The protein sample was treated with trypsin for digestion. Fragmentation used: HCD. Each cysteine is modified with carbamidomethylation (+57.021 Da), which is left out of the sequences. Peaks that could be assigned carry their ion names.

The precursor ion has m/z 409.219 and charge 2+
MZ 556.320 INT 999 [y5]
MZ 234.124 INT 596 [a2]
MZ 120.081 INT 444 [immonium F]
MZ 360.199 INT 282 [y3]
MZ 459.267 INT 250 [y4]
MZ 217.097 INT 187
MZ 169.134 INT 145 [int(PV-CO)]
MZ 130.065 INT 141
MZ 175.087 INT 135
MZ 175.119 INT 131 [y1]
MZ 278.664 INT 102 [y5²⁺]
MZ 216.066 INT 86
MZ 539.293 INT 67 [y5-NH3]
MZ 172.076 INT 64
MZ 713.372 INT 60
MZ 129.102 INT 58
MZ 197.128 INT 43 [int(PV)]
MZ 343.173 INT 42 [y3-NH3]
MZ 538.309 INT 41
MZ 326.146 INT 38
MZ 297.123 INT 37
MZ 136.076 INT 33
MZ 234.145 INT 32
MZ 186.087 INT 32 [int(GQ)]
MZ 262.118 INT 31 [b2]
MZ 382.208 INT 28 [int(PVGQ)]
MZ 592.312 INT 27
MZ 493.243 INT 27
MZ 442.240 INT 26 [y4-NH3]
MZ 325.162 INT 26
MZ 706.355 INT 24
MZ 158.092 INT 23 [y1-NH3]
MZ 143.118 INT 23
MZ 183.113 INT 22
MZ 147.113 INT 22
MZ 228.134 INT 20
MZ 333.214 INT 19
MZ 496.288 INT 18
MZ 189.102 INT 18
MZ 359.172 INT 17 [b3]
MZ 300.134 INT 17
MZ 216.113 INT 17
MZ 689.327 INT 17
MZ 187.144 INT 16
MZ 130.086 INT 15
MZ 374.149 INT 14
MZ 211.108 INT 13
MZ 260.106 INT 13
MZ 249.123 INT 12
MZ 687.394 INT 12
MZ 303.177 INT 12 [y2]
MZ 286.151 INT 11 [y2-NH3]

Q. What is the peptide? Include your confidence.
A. NFPVGQR
Confidence in the match: high

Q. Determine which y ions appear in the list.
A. y1, y2, y3, y4 and y5.

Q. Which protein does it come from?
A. Cleavage and polyadenylation specificity factor subunit 1 (cpsf1, A0A0R4IC37, Danio rerio), residues 818 to 824; number of other genes with the same peptide: 1.

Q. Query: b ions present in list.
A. b2 and b3.

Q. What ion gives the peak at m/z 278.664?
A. That's y5²⁺ at m/z 278.664, in other words the last 5 residues (PVGQR), charge 2+.